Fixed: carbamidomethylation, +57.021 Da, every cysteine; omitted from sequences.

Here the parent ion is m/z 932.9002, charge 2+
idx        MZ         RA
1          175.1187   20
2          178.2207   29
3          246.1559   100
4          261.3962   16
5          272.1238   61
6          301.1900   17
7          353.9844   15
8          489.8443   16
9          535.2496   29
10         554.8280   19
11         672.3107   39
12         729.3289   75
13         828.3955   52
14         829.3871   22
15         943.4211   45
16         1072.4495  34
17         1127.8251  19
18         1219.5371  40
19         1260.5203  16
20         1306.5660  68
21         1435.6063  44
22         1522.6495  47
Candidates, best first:
* GVDASESFEDVGHSSDAR	firm, 99%
Formula: C75H113N23O33
Intensity explained: 75%
Cleavages seen: 12 of 17
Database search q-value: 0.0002
Protein: Cytochrome b5 type B (CYB5B, O43169)
Species: Homo sapiens
Cleavage: one end was not made by the enzyme
Order taken from the database: G1-D3, F8-E9, S14-D16
Ion assignments: y(1) (175.1187) | y(2) (246.1559) | b(3) (272.1238) | y(5) (535.2496) | y(6) (672.3107) | y(7) (729.3289) | y(8) (828.3955) | y(9) (943.4211) | y(11) (1219.5371) | y(12) (1306.5660) | y(13) (1435.6063) | y(14) (1522.6495)

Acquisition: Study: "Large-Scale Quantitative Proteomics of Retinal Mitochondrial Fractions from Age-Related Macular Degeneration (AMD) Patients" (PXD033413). Organism: Homo sapiens. The sample: material: retinal pigment epithelium, organelle-enriched fraction; clinical group: early AMD (Minnesota Grading System stage 2). Peptides were produced with trypsin as the protease. Which instrument? Orbitrap Fusion Lumos.